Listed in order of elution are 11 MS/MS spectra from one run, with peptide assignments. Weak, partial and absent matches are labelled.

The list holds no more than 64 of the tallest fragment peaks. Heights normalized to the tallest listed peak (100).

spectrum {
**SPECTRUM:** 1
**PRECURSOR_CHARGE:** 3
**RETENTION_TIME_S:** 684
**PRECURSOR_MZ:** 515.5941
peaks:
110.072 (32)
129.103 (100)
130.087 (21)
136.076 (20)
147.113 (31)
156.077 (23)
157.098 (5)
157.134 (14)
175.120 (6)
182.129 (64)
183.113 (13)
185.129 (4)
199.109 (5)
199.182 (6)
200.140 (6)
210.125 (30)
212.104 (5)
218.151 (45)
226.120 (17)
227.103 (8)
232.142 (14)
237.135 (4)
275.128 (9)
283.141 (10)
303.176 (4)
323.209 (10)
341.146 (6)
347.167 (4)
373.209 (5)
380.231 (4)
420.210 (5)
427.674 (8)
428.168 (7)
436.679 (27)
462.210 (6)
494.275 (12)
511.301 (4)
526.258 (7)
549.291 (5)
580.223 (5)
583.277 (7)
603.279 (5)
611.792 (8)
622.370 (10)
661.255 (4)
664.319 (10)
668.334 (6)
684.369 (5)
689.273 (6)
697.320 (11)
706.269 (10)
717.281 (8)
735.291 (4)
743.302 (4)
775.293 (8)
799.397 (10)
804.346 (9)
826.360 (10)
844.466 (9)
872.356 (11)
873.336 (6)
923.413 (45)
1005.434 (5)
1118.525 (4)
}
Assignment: unassigned
Observed mass: 1543.760 Da

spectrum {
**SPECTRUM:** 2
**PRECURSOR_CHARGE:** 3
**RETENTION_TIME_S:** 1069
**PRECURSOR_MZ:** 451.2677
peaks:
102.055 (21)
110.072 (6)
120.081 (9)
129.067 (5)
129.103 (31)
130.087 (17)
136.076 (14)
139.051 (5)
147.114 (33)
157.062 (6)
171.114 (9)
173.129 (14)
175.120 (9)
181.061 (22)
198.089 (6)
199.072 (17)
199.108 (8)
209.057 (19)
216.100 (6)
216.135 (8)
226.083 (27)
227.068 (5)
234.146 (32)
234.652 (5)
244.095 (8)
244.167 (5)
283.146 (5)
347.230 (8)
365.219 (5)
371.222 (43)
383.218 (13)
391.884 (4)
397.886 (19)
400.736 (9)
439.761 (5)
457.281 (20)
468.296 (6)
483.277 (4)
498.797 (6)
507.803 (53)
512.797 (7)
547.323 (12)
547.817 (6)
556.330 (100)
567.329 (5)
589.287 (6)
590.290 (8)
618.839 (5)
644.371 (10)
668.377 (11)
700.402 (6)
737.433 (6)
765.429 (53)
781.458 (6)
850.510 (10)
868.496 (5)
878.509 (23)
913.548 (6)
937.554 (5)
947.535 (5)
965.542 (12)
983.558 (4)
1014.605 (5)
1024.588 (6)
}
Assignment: TRKLSVDLPGHK picked at isotope +1
How sure: 90%
Other candidates: TRKSLVDLPGHK picked at isotope +1 (5%)
Observed mass: 1350.781 Da (M+1 peak)
Fragment matches for the leading candidate: imm. H = 110.072, y1-H2O = 129.103, y1-NH3 = 130.087, y1 = 147.114, y10³⁺ = 365.219, y7²⁺ = 383.218, b7²⁺ = 400.736, b8²⁺ = 457.281, y9²⁺ = 483.277, y10²⁺ = 547.323, y7 = 765.429, b8 = 913.548, y9-H2O = 947.535, y9 = 965.542

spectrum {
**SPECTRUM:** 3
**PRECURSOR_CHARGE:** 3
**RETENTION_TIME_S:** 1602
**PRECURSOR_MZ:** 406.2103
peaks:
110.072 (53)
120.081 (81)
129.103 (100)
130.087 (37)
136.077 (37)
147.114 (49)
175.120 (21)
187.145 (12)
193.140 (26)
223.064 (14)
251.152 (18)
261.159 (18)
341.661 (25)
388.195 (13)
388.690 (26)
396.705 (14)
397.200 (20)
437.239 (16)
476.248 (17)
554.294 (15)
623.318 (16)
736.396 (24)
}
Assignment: DNIHIFSQNK picked at isotope +1
How sure: 98%
Other candidates: none in contention
Observed mass: 1215.609 Da (M+1 peak)
Fragment matches: imm. H = 110.072, imm. F = 120.081, y1-H2O = 129.103, y1-NH3 = 130.087, y1 = 147.114, IH internal = 251.152, y2 = 261.159, y7²⁺ = 437.239, y4 = 476.248, y5 = 623.318, y6 = 736.396

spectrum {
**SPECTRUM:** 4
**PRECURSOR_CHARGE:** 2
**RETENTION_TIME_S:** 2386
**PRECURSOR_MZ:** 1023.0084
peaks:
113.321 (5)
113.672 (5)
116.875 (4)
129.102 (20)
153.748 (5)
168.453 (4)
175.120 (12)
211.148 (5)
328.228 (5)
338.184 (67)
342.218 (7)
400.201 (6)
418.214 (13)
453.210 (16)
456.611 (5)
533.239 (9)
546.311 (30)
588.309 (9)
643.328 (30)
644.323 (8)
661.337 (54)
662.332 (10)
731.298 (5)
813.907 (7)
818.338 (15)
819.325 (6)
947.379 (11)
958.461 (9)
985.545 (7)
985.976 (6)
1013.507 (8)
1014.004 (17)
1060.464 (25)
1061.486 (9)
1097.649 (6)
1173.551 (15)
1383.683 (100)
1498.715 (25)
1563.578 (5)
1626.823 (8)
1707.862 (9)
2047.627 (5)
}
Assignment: KGTMKDPIIIESYDDYR picked at isotope +1
How sure: 99%
Other candidates: none in contention
Observed mass: 2044.002 Da (M+1 peak)
Fragment matches: y1 = 175.120, y2 = 338.184, b4-H2O = 400.201, b4 = 418.214, y3 = 453.210, b5 = 546.311, b6-H2O = 643.328, b6 = 661.337, y5 = 731.298, y13²⁺ = 813.907, y6 = 818.338, y7 = 947.379, y16²⁺ = 958.461, precursor-H2O²⁺ = 1013.507, precursor-NH3²⁺ = 1014.004, y8 = 1060.464, b10 = 1097.649, y9 = 1173.551, y11 = 1383.683, y12 = 1498.715, y13 = 1626.823

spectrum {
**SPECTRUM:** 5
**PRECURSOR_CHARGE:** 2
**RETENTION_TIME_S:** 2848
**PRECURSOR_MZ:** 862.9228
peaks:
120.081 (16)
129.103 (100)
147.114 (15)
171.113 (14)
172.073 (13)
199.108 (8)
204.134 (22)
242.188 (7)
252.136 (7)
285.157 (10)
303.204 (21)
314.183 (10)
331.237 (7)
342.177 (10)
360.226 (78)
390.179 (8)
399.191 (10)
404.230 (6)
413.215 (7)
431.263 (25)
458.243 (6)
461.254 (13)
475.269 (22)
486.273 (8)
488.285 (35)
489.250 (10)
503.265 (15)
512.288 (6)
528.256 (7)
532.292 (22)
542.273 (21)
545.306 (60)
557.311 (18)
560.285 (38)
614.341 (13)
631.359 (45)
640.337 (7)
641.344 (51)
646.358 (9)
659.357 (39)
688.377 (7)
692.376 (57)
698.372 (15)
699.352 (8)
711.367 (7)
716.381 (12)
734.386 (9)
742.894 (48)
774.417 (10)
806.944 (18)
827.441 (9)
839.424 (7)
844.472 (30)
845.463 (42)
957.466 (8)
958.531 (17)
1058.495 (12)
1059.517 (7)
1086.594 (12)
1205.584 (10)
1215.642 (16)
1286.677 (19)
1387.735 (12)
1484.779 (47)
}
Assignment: GNLSFFTTGTDEHGLK picked at isotope +1
How sure: 60%
Other candidates: none in contention
Observed mass: 1723.831 Da (M+1 peak)
Fragment matches: imm. F = 120.081, y1-H2O = 129.103, y1 = 147.114, b2 = 172.073, y2-H2O = 242.188, b3 = 285.157, y9 = 957.466, y11 = 1205.584

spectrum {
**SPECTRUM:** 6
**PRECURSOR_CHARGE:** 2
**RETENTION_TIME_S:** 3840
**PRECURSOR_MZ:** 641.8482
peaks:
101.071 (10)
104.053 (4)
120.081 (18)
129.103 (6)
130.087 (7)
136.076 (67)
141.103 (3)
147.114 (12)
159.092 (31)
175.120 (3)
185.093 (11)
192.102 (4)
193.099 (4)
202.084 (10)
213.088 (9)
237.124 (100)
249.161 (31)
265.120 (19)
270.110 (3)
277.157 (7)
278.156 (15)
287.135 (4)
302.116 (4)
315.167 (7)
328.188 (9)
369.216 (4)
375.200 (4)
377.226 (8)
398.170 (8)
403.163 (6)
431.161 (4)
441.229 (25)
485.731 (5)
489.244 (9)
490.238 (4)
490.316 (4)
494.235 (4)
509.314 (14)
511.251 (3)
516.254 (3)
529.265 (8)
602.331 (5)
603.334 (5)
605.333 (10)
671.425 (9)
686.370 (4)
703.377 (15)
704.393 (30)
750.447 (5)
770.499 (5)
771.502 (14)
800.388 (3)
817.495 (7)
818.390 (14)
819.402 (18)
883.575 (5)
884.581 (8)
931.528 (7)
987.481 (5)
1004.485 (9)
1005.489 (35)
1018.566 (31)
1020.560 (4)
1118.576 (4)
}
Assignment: TYSNLVDIVMK
How sure: 90%
Other candidates: none in contention
Observed mass: 1281.682 Da
Fragment matches: imm. M = 104.053, y1-H2O = 129.103, y1-NH3 = 130.087, imm. Y = 136.076, y1 = 147.114, SN internal = 202.084, a2 = 237.124, b2 = 265.120, y2 = 278.156, SNL internal = 315.167, LVD internal = 328.188, y3 = 377.226, y4 = 490.316, y5 = 605.333, y6 = 704.393, y7 = 817.495, y8 = 931.528, y9 = 1018.566, b10-H2O = 1118.576

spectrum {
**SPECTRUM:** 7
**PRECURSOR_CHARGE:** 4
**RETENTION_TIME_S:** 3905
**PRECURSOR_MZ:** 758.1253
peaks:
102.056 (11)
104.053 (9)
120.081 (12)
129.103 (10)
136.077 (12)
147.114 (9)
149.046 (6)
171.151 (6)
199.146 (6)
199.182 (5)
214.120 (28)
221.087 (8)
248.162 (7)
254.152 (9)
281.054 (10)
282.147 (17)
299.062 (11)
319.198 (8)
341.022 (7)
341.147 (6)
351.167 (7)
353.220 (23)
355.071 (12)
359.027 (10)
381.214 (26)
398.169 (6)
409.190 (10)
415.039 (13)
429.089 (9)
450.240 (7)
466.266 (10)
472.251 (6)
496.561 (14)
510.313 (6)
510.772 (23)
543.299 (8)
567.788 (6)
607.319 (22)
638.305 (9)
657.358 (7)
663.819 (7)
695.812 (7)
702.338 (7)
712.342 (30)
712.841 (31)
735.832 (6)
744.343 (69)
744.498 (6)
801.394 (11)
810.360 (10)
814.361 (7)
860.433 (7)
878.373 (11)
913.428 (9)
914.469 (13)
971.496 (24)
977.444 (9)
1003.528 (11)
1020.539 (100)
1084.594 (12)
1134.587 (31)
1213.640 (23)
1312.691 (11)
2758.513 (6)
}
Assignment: YGSLHGSVLGLEVVMPN(deam)GQIVNSMHSM(ox)R
How sure: 90%
Other candidates: none in contention
Observed mass: 3028.472 Da
Fragment matches: imm. E = 102.056, imm. M = 104.053, imm. Y = 136.077, PN(deam)GQ internal = 398.169, y3 = 409.190, y13³⁺ = 496.561, b12²⁺ = 607.319, y11²⁺ = 638.305, y12-CH4SO²⁺ = 663.819, y12²⁺ = 695.812, b7 = 702.338, y13-CH4SO²⁺ = 712.342, y13-CH4SO²⁺ M+1 = 712.841, y13-NH3²⁺ = 735.832, y13²⁺ = 744.343, b8 = 801.394, y7 = 878.373, b9 = 914.469, b10 = 971.496, y8 = 977.444, b11 = 1084.594, b12 = 1213.640, b13 = 1312.691

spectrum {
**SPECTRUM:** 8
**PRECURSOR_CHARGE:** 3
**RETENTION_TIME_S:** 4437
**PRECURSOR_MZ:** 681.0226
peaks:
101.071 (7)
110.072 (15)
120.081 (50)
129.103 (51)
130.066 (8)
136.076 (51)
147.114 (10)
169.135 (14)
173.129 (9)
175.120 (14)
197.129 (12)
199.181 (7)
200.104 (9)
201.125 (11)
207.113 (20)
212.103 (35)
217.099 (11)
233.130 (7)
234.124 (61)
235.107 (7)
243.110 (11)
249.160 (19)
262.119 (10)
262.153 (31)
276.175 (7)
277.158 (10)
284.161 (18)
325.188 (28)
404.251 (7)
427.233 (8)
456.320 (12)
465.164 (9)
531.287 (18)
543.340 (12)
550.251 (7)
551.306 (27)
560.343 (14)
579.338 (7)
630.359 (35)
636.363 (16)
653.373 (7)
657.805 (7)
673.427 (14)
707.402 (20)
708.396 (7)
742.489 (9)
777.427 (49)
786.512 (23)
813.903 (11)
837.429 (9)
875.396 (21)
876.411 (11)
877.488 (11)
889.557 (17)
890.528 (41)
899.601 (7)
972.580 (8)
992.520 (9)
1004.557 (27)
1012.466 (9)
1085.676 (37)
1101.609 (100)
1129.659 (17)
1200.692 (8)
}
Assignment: STLLSLLTAEHPQSWN(deam)SR
How sure: 55%
Other candidates: STLLSLLTAEHPQ(deam)SWNSR (5%)
Observed mass: 2040.046 Da
Fragment matches for the leading candidate: imm. Q = 101.071, imm. H = 110.072, y1 = 175.120, y2 = 262.153, b3-H2O = 284.161, y14²⁺ = 813.903, y8 = 1012.466

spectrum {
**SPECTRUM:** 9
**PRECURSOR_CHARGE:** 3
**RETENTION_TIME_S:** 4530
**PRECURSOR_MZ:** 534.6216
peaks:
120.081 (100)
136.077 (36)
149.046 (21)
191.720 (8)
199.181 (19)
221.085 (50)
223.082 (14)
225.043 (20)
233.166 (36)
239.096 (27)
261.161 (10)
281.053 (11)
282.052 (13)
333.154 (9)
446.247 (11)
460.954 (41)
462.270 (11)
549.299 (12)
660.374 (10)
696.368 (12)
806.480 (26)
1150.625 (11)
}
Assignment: LLNDLTYAFSSSLR picked at isotope +2
How sure: 60%
Other candidates: none in contention
Observed mass: 1600.843 Da (M+2 peak)
Fragment matches: imm. F = 120.081, imm. Y = 136.077, a2 = 199.181, y4 = 462.270, y5 = 549.299, y6 = 696.368

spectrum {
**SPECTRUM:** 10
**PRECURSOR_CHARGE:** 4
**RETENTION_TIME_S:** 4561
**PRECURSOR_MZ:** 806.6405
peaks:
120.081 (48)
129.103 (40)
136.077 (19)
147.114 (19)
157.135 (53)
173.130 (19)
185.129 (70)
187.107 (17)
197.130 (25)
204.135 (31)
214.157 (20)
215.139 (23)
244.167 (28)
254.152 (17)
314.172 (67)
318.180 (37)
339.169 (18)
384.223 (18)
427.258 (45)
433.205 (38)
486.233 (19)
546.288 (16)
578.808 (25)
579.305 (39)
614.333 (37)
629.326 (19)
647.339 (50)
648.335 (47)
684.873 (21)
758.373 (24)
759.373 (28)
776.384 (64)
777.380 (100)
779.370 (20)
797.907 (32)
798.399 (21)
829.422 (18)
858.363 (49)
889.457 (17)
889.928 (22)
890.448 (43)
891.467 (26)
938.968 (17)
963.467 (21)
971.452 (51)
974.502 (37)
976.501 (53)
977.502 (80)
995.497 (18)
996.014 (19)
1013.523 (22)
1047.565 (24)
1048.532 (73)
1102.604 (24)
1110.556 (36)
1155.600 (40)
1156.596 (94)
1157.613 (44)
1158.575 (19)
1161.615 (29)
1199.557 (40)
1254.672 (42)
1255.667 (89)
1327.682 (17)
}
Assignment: GDARVEDDLLDVFNSSMEQKPVNFN(deam)GTPK
How sure: 75%
Other candidates: GDARVEDDLLDVFNSSMEQKPVN(deam)FNGTPK (15%)
Observed mass: 3222.533 Da
Fragment matches for the leading candidate: imm. F = 120.081, y1-H2O = 129.103, y1 = 147.114, y2 = 244.167, y4-H2O = 384.223, b9²⁺ = 486.233, b8 = 858.363, y16²⁺ = 889.928, y17²⁺ = 963.467, b9 = 971.452, y9 = 974.502, y10 = 1102.604, b11 = 1199.557

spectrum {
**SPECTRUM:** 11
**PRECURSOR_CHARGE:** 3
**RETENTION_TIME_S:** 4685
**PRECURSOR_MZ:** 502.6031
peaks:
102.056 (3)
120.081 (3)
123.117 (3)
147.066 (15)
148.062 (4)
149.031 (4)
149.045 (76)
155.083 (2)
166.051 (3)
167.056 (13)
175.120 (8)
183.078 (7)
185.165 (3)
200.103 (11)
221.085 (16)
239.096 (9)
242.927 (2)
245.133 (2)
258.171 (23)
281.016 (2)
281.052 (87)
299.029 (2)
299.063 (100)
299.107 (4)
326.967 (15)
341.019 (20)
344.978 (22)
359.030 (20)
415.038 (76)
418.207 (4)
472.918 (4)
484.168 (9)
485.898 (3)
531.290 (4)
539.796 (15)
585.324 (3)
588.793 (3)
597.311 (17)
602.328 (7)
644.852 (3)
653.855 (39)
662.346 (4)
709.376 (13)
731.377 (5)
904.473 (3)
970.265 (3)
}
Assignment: AQLDLVIEALNER with a sodium ion in place of a proton (+21.982 Da); the site is not settled
How sure: 90%
Other candidates: none in contention
Observed mass: 1504.787 Da
Fragment matches: imm. E = 102.056, y1 = 175.120, b2-NH3 = 183.078, b2 = 200.103, y3 = 418.207, y4 = 531.290, y10-NH3²⁺ = 588.793, y10²⁺ = 597.311, y5 = 602.328, y11-H2O²⁺ = 644.852, y11²⁺ = 653.855, b6 = 662.346, y12-NH3²⁺ = 709.376, y6 = 731.377, b8 = 904.473

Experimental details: The specimen is from Saccharomyces cerevisiae. Digestion enzyme: trypsin. The experiment used HCD for fragmentation.